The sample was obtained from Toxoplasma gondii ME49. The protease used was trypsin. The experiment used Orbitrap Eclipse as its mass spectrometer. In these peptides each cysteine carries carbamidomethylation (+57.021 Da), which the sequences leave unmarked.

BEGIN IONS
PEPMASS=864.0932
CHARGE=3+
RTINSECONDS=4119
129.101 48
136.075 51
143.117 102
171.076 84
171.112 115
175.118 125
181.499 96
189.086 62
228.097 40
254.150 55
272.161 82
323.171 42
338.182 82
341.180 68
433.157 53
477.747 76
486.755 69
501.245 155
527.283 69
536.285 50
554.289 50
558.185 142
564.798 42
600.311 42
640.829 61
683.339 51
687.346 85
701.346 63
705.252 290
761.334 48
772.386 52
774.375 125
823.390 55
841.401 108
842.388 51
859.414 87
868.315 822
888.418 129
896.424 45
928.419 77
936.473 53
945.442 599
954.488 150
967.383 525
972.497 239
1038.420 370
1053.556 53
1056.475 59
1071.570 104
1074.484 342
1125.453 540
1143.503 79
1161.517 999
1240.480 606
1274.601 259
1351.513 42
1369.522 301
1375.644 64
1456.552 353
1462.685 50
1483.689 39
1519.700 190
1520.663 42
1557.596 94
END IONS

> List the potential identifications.
  EQSKVEASLVGSTLSEGNSSVYYR - high

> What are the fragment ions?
[(175.12, "y1+"), (338.18, "y2+"), (501.25, "y3+"), (600.31, "y4+"), (687.35, "y5+"), (774.38, "y6+"), (888.42, "y7+"), (945.44, "y8+"), (1074.48, "y9+"), (1161.52, "y10+"), (1274.60, "y11+"), (1375.64, "y12+"), (1462.69, "y13+"), (1519.70, "y14+"), (701.35, "b6+"), (772.39, "b7+"), (859.41, "b8+"), (972.50, "b9+"), (486.76, "b9++"), (1071.57, "b10+"), (536.29, "b10++"), (564.80, "b11++"), (928.42, "y8-NH3+"), (1056.48, "y9-H2O+"), (1143.50, "y10-H2O+"), (554.29, "b5-H2O+"), (683.34, "b6-H2O+"), (841.40, "b8-H2O+"), (842.39, "b8-NH3+"), (954.49, "b9-H2O+"), (477.75, "b9-H2O++"), (1053.56, "b10-H2O+"), (527.28, "b10-H2O++"), (171.08, "int. ST-H2O"), (189.09, "int. ST"), (254.15, "int. ASL-H2O"), (272.16, "int. ASL"), (136.08, "imm(Y)")]

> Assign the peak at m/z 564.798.
Identity of m/z 564.798: b11++ - the first 11 residues (EQSKVEASLVG), charge 2+.

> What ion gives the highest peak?
m/z 1161.517 = y10+; the last 10 residues (SEGNSSVYYR), charge 1+.